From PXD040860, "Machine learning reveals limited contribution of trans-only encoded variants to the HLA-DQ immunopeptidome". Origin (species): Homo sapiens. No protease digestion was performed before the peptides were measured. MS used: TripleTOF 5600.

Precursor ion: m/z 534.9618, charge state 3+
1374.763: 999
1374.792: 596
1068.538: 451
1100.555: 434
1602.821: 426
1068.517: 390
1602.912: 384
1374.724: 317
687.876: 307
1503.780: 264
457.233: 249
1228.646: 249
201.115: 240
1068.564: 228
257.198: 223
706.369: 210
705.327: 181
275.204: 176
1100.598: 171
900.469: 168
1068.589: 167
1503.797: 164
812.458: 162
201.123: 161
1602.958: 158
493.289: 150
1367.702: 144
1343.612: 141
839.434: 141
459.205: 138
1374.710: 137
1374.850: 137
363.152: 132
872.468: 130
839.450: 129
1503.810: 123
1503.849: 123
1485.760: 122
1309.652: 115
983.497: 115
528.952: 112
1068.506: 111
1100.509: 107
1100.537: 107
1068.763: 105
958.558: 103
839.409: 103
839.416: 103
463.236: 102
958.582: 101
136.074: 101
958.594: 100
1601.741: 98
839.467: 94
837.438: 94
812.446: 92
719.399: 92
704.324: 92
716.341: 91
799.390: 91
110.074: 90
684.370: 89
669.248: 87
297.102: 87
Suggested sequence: VESITDIRADIDKK
Confidence: 0.90
Modifications: none | Chemical formula: C68H119N19O25 | Theoretical neutral mass: 1601.8625 Da | Cleavages seen: 6 of 13 | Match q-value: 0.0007 | From protein: Lysosome-associated membrane glycoprotein 1 (LAMP1, P11279) | Organism: Homo sapiens | Measured neutral mass: 1601.864 Da | Stretches of unproven order: S3-D6, I7-A9, I11-D12
Fragment ions: 275.204 [y2], 958.558 [y8], 1374.763 [y12], 687.876 [y12²⁺], 1503.797 [y13], 493.289 [b9²⁺], 1100.555 [b10], 257.198 [y2-H2O], 1485.760 [y13-H2O], 201.123 [a2], 528.952 [precursor-H2O³⁺]